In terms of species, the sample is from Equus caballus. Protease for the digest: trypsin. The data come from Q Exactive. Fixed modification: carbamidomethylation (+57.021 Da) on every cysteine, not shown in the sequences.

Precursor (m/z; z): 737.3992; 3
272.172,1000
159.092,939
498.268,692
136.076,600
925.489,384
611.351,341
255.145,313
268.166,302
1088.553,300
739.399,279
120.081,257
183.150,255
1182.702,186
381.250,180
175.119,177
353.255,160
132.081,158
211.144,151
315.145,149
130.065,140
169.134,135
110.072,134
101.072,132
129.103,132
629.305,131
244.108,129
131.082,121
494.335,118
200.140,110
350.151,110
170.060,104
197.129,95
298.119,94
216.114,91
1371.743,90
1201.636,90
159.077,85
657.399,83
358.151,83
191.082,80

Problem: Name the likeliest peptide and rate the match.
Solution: SAGWNIPIGLLYWQLPEPR, probability 0.99

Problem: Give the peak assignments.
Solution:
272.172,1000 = y2
159.092,939 = imm(W)
498.268,692 = y4
136.076,600 = imm(Y)
925.489,384 = y7
611.351,341 = y5
255.145,313 = y2-17
268.166,302 = internal PIG
1088.553,300 = y8
739.399,279 = unknown
120.081,257 = unknown
183.150,255 = internal IP-28
1182.702,186 = unknown
381.250,180 = internal IPIG
175.119,177 = y1
353.255,160 = unknown
132.081,158 = unknown
211.144,151 = internal IP
315.145,149 = internal WQ
130.065,140 = unknown
169.134,135 = unknown
110.072,134 = unknown
101.072,132 = imm(Q)
129.103,132 = unknown
629.305,131 = b6
244.108,129 = internal GW
131.082,121 = a2
494.335,118 = internal PIGLL
200.140,110 = unknown
350.151,110 = internal YW
170.060,104 = unknown
197.129,95 = unknown
298.119,94 = unknown
216.114,91 = internal GW-28
1371.743,90 = y11
1201.636,90 = y9
159.077,85 = b2
657.399,83 = internal PIGLLY
358.151,83 = internal GWN
191.082,80 = unknown

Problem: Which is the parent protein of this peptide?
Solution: Serotransferrin (TF, P27425), residues 141 to 159 (not unique: other genes encoding it, 1).

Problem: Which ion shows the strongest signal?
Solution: At m/z 272.172: y2, corresponding to the last 2 residues (PR), charge 1+.